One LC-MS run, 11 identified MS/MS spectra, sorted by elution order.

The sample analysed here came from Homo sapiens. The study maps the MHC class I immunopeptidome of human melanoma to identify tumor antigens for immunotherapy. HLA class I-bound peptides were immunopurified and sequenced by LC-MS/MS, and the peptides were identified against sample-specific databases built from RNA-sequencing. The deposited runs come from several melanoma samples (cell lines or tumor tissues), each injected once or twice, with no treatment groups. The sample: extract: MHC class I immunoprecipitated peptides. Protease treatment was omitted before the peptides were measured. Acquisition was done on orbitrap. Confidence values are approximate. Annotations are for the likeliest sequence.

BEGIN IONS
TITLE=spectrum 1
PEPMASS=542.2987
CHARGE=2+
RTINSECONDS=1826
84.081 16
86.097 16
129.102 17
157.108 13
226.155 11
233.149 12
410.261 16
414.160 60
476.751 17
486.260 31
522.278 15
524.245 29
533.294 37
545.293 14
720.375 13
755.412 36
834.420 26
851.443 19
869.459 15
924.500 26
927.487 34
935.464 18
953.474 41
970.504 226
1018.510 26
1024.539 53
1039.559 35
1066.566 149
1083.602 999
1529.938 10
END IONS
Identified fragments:
m/z 233.149: y2
m/z 545.293: y5
m/z 927.487: y8
m/z 410.261: b3
m/z 851.443: b7
m/z 476.751: b8++
m/z 522.278: b4-NH3
m/z 720.375: b6-NH3
m/z 834.420: b7-NH3
m/z 935.464: b8-NH3
m/z 533.294: precursor-H2O++
m/z 86.097: L/I immonium
Possible sequences:
#1 RPREPTNTI - 90%

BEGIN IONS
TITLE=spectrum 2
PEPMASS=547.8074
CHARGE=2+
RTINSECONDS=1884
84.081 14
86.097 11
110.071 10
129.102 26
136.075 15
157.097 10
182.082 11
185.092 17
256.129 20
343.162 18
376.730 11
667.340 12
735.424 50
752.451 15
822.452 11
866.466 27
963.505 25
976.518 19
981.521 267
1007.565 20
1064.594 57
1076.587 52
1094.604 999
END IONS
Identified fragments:
m/z 752.451: y7
m/z 376.730: y7++
m/z 1007.565: y10
m/z 185.092: b2
m/z 256.129: b3
m/z 343.162: b4
m/z 963.505: b10
m/z 735.424: y7-NH3
m/z 822.452: y8-NH3
m/z 157.097: a2
m/z 1094.604: precursor
m/z 86.097: L/I immonium
Possible sequences:
#1 SPASPGPGRRL - 90%

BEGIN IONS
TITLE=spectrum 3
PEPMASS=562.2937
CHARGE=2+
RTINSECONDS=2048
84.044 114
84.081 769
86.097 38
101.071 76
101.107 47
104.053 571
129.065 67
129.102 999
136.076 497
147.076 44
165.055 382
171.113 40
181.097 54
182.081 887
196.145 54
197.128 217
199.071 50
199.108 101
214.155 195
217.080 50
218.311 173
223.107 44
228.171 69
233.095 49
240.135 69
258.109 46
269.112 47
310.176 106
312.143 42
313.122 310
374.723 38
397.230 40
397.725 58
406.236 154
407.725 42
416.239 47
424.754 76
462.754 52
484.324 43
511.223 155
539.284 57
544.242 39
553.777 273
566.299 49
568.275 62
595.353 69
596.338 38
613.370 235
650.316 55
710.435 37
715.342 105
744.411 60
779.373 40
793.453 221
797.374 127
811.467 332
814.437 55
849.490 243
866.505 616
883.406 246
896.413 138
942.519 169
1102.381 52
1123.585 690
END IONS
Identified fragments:
m/z 182.081: y1
m/z 313.122: y2
m/z 511.223: y4
m/z 896.413: y7
m/z 228.171: b2
m/z 484.324: b4
m/z 613.370: b5
m/z 811.467: b7
m/z 406.236: b7++
m/z 595.353: b5-H2O
m/z 596.338: b5-NH3
m/z 793.453: b7-H2O
m/z 397.230: b7-H2O++
m/z 397.725: b7-NH3++
m/z 462.754: b8-H2O++
m/z 101.107: a1
m/z 553.777: precursor-NH3++
m/z 1123.585: precursor
m/z 84.044: E-H2O immonium
m/z 84.081: K-NH3 immonium
m/z 101.071: Q immonium
m/z 104.053: M immonium
m/z 136.076: Y immonium
Possible sequences:
#1 KVKQEPTMY - 99%

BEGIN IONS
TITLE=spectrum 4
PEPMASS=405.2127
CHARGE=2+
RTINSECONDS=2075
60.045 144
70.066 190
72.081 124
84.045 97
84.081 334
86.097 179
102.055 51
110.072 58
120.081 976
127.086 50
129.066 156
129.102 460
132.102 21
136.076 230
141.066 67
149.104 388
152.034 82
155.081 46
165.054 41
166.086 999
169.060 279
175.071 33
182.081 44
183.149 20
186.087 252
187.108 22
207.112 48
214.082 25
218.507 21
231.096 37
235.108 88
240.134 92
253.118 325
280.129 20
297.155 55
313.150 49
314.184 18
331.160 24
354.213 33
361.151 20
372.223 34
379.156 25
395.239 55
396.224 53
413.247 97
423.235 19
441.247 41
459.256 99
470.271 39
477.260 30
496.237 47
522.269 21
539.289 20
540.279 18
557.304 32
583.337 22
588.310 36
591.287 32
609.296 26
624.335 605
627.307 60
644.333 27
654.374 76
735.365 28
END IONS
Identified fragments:
m/z 166.086: y1
m/z 253.118: y2
m/z 496.237: y5
m/z 624.335: y6
m/z 186.087: b2
m/z 314.184: b3
m/z 413.247: b4
m/z 470.271: b5
m/z 557.304: b6
m/z 644.333: b7
m/z 235.108: y2-H2O
m/z 379.156: y4-H2O
m/z 735.365: y7-NH3
m/z 169.060: b2-NH3
m/z 297.155: b3-NH3
m/z 395.239: b4-H2O
m/z 396.224: b4-NH3
m/z 539.289: b6-H2O
m/z 540.279: b6-NH3
m/z 627.307: b7-NH3
m/z 175.071: SS internal
m/z 331.160: VGSS internal
m/z 372.223: KVGS internal
m/z 60.045: S immonium
m/z 72.081: V immonium
m/z 84.045: Q-NH3 immonium
m/z 84.081: K-NH3 immonium
m/z 120.081: F immonium
Possible sequences:
#1 GQKVGSSF - 99%

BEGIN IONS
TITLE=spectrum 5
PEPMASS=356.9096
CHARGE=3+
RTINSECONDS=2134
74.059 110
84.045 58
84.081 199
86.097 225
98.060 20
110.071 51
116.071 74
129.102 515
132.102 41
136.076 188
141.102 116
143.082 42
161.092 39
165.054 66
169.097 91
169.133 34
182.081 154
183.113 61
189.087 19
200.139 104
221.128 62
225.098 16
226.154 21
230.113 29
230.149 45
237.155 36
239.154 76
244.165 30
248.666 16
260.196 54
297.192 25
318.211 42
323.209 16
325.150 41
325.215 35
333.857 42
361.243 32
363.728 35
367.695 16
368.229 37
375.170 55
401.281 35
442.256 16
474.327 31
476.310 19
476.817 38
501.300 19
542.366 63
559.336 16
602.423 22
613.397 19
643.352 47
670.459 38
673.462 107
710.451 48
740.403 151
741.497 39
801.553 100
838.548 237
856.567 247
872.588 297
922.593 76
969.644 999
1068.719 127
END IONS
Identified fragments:
m/z 132.102: y1
m/z 260.196: y2
m/z 361.243: y3
m/z 474.327: y4
m/z 602.423: y5
m/z 673.462: y6
m/z 801.553: y7
m/z 401.281: y7++
m/z 872.588: y8
m/z 969.644: y9
m/z 476.817: y9-NH3++
m/z 169.133: a2
m/z 1068.719: precursor
m/z 297.192: PAK internal
m/z 368.229: PAKA internal
m/z 74.059: T immonium
m/z 84.081: K-NH3 immonium
m/z 86.097: L/I immonium
Possible sequences:
#1 VPAKAKLTKL - 99%

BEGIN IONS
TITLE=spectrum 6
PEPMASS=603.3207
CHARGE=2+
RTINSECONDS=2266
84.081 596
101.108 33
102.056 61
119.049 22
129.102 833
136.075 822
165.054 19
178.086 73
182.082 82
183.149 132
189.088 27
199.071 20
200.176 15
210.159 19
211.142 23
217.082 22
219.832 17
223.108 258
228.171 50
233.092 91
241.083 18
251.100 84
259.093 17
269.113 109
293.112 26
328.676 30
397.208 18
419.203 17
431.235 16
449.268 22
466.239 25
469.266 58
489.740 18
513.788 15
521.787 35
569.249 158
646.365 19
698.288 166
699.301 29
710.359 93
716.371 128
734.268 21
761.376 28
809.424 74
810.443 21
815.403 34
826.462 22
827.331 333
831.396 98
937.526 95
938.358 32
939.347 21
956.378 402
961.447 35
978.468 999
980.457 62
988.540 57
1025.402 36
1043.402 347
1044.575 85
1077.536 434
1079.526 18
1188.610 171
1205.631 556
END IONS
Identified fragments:
m/z 182.082: y1
m/z 269.113: y2
m/z 397.208: y3
m/z 716.371: y5
m/z 831.396: y6
m/z 978.468: y7
m/z 489.740: y7++
m/z 1077.536: y8
m/z 228.171: b2
m/z 646.365: b5
m/z 809.424: b6
m/z 937.526: b7
m/z 469.266: b7++
m/z 251.100: y2-H2O
m/z 961.447: y7-NH3
m/z 210.159: b2-H2O
m/z 211.142: b2-NH3
m/z 101.108: a1
m/z 200.176: a2
m/z 1205.631: precursor
m/z 419.203: FDR internal
m/z 84.081: K-NH3 immonium
m/z 136.075: Y immonium
Possible sequences:
#1 KVFDRYKSY - 99%
Likely co-fragmented peptide: YSEEECRQY, charge 2, m/z 603.74; its peaks: y3 466.239, y4 569.249, y5 698.288, y6 827.331, y7 956.378, b8 1025.402

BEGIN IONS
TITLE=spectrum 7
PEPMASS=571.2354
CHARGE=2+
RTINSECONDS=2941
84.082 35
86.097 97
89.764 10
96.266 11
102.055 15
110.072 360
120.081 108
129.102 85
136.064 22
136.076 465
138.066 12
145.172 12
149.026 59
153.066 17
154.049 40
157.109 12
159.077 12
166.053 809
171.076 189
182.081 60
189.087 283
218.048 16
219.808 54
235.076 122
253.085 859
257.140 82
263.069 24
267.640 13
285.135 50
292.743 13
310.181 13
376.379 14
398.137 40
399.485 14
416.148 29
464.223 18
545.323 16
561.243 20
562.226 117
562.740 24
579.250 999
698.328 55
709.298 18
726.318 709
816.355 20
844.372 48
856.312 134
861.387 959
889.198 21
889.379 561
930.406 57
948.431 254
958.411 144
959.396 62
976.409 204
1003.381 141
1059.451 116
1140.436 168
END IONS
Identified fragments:
m/z 166.053: y1
m/z 253.085: y2
m/z 416.148: y3
m/z 464.223: b4
m/z 579.250: b5
m/z 726.318: b6
m/z 889.379: b7
m/z 976.409: b8
m/z 102.055: y1-CH4SO
m/z 189.087: y2-CH4SO
m/z 235.076: y2-H2O
m/z 398.137: y3-H2O
m/z 561.243: b5-H2O
m/z 709.298: b6-NH3
m/z 958.411: b8-H2O
m/z 698.328: a6
m/z 861.387: a7
m/z 562.226: precursor-H2O++
m/z 120.081: F immonium
m/z 136.076: Y immonium
Possible sequences:
#1 RYGSDFYSM[Oxidation] - 99%

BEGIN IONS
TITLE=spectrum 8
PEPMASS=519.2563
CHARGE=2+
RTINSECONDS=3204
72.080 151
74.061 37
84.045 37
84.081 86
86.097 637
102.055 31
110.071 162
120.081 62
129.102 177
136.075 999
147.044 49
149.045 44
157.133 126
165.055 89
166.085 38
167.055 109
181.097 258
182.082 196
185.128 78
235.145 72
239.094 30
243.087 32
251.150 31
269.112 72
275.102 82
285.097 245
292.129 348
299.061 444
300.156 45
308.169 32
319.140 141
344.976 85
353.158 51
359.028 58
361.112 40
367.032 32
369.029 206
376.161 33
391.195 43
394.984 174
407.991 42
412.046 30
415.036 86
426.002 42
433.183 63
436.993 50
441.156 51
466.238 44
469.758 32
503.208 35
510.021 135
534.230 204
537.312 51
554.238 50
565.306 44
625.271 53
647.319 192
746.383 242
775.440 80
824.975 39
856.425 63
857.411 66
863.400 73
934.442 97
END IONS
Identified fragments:
m/z 182.082: y1
m/z 319.140: y2
m/z 376.161: y3
m/z 433.183: y4
m/z 534.230: y5
m/z 647.319: y6
m/z 746.383: y7
m/z 292.129: b2
m/z 391.195: b3
m/z 856.425: b8
m/z 857.411: y8-NH3
m/z 275.102: b2-NH3
m/z 353.158: TGGH internal
m/z 72.080: V immonium
m/z 74.061: T immonium
m/z 84.045: Q-NH3 immonium
m/z 86.097: L/I immonium
m/z 110.071: H immonium
m/z 136.075: Y immonium
Possible sequences:
#1 YQVITGGHY - 99%

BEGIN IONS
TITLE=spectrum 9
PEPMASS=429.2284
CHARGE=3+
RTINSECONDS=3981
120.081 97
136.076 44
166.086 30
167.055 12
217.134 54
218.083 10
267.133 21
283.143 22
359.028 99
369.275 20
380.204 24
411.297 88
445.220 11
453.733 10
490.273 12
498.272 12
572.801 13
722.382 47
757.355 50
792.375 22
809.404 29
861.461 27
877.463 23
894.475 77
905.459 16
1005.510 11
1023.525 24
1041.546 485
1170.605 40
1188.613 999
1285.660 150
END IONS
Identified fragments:
m/z 166.086: y1
m/z 267.133: y2
m/z 722.382: y6
m/z 1041.546: y8
m/z 1188.613: y9
m/z 453.733: b7++
m/z 861.461: y7-NH3
m/z 1170.605: y9-H2O
m/z 445.220: b7-NH3++
m/z 217.134: a2
m/z 1285.660: precursor
m/z 120.081: F immonium
m/z 136.076: Y immonium
Possible sequences:
#1 PFYRGERITF - 99%

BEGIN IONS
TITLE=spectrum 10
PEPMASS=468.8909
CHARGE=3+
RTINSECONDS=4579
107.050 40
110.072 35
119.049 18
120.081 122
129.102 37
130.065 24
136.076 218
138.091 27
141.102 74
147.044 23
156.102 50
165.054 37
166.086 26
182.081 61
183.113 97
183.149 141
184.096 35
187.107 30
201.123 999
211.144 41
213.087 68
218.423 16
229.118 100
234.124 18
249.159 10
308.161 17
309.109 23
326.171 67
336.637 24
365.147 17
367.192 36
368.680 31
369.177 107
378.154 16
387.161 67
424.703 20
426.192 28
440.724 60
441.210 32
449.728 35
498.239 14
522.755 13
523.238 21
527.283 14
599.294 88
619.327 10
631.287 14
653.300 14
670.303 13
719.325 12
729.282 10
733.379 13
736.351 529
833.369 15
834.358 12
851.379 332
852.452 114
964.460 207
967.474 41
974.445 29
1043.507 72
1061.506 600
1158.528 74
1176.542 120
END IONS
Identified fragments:
m/z 182.081: y1
m/z 599.294: y4
m/z 736.351: y5
m/z 368.680: y5++
m/z 851.379: y6
m/z 426.192: y6++
m/z 964.460: y7
m/z 1061.506: y8
m/z 1176.542: y9
m/z 229.118: b2
m/z 719.325: y5-NH3
m/z 833.369: y6-H2O
m/z 834.358: y6-NH3
m/z 1043.507: y8-H2O
m/z 1158.528: y9-H2O
m/z 201.123: a2
m/z 183.149: PL-CO internal
m/z 211.144: PL internal
m/z 213.087: DP internal
m/z 326.171: LDP internal
m/z 523.238: DHRN internal
m/z 619.327: PLDHR internal
m/z 110.072: H immonium
m/z 120.081: F immonium
m/z 136.076: Y immonium
Possible sequences:
#1 DLDPLDHRNFY - 99%

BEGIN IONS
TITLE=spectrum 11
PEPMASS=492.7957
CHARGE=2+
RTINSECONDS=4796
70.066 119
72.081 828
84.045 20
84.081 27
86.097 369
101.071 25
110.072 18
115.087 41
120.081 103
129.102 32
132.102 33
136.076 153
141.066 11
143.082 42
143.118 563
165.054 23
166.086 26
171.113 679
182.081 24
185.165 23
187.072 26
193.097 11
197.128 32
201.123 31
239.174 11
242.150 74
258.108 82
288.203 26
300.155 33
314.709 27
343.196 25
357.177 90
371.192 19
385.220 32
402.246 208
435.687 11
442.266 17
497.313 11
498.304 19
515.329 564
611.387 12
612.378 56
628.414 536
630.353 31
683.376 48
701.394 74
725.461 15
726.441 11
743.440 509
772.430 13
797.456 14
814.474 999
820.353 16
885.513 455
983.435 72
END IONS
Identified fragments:
m/z 132.102: y1
m/z 288.203: y2
m/z 402.246: y3
m/z 515.329: y4
m/z 628.414: y5
m/z 314.709: y5++
m/z 743.440: y6
m/z 814.474: y7
m/z 885.513: y8
m/z 171.113: b2
m/z 242.150: b3
m/z 357.177: b4
m/z 385.220: y3-NH3
m/z 498.304: y4-NH3
m/z 611.387: y5-NH3
m/z 797.456: y7-NH3
m/z 143.118: a2
m/z 115.087: AA-CO internal
m/z 143.082: AA internal
m/z 187.072: AD internal
m/z 258.108: AAD internal
m/z 300.155: ADI internal
m/z 371.192: AADI internal
m/z 72.081: V immonium
m/z 86.097: L/I immonium
Possible sequences:
#1 VAADILNRL - 99%